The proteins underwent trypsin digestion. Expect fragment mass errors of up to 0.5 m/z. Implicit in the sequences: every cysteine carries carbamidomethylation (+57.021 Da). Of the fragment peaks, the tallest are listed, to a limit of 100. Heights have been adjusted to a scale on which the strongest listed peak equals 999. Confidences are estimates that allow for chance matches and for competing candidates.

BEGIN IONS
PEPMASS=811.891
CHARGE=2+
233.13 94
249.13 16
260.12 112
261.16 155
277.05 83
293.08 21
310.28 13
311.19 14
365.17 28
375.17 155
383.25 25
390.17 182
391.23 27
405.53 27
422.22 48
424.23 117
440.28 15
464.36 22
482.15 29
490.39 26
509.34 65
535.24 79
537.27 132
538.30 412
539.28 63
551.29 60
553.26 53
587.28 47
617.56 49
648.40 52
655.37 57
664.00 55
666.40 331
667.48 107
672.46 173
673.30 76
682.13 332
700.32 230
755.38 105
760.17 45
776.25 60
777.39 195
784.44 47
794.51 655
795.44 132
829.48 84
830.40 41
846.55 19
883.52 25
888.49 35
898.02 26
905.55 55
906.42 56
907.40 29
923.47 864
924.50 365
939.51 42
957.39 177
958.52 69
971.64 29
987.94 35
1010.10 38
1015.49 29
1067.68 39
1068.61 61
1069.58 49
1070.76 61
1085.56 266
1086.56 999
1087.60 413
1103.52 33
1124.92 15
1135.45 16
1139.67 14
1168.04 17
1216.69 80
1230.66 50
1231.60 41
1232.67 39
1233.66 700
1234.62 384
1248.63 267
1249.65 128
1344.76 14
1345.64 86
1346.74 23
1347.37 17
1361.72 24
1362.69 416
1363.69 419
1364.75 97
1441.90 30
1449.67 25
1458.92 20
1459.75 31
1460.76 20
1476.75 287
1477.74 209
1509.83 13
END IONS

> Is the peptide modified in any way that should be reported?
No, none to report.

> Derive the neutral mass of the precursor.
1621.767 Da, the result of (m/z minus 1.00728) times 2.

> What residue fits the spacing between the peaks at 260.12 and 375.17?
Here the gap is 115.05, a match for aspartate (D) with its residue mass of 115.03.

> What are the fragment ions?
260.12 y2 +IK; 375.17 y3 +D; 538.30 y4 +Y; 666.40 y5 +Q; 794.51 y6 +Q; 923.47 y7 +E; 1086.56 y8 +Y; 1233.66 y9 +F; 1362.69 y10 +E; 682.13 y10++; 755.38 y11++ +F; 261.16 b2 +LF; 390.17 b3 +E; 537.27 b4 +F; 700.32 b5 +Y; 829.48 b6 +E; 957.39 b7 +Q; 1085.56 b8 +Q; 1248.63 b9 +Y; 1363.69 b10 +D; 1476.75 b11 +I; 648.40 y5-H2O; 777.39 y6-NH3; 905.55 y7-H2O; 906.42 y7-NH3; 1216.69 y9-NH3; 939.51 b7-H2O; 1230.66 b9-H2O; 1459.75 b11-NH3; 233.13 a2; 509.34 a4; 672.46 a5; 1345.64 b10-H2O or y10-NH3; 391.23 b3 iso1; 539.28 y4 iso1; 667.48 y5 iso1; 795.44 y6 iso1; 830.40 b6 iso1; 907.40 y7-NH3 iso1; 924.50 y7 iso1; 958.52 b7 iso1; 1087.60 y8 iso1; 1234.62 y9 iso1; 1249.65 b9 iso1; 1364.75 b10 iso1; 1460.76 b11-NH3 iso1; 1477.74 b11 iso1

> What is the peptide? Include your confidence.
LFEFYEQQYDIK
Conf.: confident, 99%